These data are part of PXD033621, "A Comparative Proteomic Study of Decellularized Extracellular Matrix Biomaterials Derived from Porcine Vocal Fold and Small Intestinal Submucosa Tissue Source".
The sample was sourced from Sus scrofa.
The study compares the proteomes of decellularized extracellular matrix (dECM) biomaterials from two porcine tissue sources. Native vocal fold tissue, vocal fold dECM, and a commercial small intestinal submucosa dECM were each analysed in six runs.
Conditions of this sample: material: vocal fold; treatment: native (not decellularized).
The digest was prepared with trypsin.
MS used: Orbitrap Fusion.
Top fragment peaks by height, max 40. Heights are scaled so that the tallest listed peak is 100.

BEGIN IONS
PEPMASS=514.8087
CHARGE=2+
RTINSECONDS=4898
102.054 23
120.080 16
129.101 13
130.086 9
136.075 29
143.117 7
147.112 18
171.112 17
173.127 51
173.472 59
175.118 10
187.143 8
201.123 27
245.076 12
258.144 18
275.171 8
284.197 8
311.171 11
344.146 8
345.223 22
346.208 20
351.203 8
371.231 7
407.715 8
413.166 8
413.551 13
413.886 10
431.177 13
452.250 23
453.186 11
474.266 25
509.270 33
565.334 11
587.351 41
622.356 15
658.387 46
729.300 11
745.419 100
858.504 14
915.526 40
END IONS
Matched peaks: 175.118 (y1) | 345.223 (y3) | 474.266 (y4) | 587.351 (y5) | 658.387 (y6) | 745.419 (y7) | 858.504 (y8) | 915.526 (y9) | 171.112 (b2) | 284.197 (b3) | 371.231 (b4) | 143.117 (a2) | 258.144 (internal GLS) | 102.054 (immonium E)
Hits:
1. LGLSALEGLR (0.99)
Mods: none | Error: +0.2 ppm
Another precursor seems to contribute: SIDDLEDELYAQK/3 at m/z 513.58, with 147.112 (y1) | 201.123 (b2) | 275.171 (y2) | 346.208 (y3) | 431.177 (b4) | 509.270 (y4) | 622.356 (y5)